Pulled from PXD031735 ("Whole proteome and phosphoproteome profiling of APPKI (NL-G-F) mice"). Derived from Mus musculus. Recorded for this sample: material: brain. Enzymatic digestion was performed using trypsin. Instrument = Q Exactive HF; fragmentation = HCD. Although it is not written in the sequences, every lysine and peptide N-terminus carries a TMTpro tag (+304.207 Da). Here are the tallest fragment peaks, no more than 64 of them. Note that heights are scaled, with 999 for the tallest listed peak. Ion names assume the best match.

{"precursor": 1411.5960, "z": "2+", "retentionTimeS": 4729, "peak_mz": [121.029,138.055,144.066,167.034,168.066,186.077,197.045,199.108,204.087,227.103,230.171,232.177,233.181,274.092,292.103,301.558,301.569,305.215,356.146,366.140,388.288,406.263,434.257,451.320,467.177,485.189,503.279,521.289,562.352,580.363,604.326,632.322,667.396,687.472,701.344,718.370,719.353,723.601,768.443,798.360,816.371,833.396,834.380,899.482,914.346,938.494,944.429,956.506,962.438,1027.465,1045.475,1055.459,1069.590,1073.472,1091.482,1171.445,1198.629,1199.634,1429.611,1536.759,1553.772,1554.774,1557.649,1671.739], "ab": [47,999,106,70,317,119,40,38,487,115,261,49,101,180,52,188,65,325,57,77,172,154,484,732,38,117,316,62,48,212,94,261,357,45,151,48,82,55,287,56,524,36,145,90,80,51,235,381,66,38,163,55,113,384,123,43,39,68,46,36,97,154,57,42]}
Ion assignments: [(451.32, "y1"), (580.36, "y2"), (667.40, "y3"), (768.44, "y4"), (899.48, "y5"), (956.51, "y6"), (1069.59, "y7"), (1198.63, "y8"), (1553.77, "y11"), (434.26, "b1"), (562.35, "y2-H2O"), (938.49, "y6-H2O"), (833.40, "y12-NH3 2+"), (503.28, "b2-H3PO4"), (632.32, "b3-H3PO4"), (914.35, "b5-H3PO4"), (1171.45, "b7-H3PO4"), (406.26, "a1"), (356.15, "int(EPE)"), (485.19, "int(EPEE)"), (305.22, "whole tag"), (1554.77, "y11 13C")]
Sequence: ES[Phospho]ES[Phospho]DQEPEEEIGMTSEK
Match confidence: 0.99
Lower-ranked matches: none in contention
PTMs: phosphorylation on S2 and phosphorylation on S4
Formula: C97[13C]14H180N22[15N]4O52P2S
Calculated monoisotopic mass: 2821.1787 Da
Mass error: -0.4 ppm
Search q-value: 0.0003
Order not fixed by the main ion series: S2-E7, P8-E10